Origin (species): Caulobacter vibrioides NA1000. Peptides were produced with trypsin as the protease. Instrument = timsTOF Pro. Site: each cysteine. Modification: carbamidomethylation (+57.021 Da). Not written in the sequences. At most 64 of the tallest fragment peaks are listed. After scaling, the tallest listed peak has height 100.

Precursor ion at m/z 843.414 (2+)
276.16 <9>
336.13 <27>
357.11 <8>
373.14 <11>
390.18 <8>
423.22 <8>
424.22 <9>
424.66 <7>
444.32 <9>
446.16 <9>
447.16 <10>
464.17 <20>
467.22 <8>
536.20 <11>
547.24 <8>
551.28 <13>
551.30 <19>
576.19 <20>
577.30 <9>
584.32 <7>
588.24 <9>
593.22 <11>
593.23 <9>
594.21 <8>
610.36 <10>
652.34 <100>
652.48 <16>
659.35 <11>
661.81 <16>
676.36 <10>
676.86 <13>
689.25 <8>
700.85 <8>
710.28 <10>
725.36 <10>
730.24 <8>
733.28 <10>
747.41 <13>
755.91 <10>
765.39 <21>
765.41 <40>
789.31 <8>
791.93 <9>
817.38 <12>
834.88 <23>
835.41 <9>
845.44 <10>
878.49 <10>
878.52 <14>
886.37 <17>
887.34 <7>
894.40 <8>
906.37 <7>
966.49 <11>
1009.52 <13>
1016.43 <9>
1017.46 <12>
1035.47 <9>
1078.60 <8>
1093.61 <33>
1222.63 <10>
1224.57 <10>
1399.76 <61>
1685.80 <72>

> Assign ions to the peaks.
y2 = 276.16; y4 = 551.30; y5 = 652.34; y6 = 765.41; y7 = 878.52; y9 = 1093.61; y10 = 1222.63; b4 = 464.17; b5 = 593.22; y6-H2O = 747.41; b4-H2O = 446.16; b4-NH3 = 447.16; b5-NH3 = 576.19; b6-H2O = 689.25; b9-NH3 = 1017.46; p-NH3^2+ = 834.88; p = 1685.80; int. YDQE = 536.20

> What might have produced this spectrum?
GYDQENTLLTQFTR
Reliability: 99%

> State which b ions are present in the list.
b4 and b5.

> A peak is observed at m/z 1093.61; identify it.
For m/z 1093.61, the assignment is y9: the last 9 residues (NTLLTQFTR), charge 1+.

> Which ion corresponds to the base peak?
The m/z 652.34 peak is y5, meaning the last 5 residues (TQFTR), charge 1+.

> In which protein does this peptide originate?
OAR protein (CCNA_00974, A0A0H3C6X0), residues 494 to 507.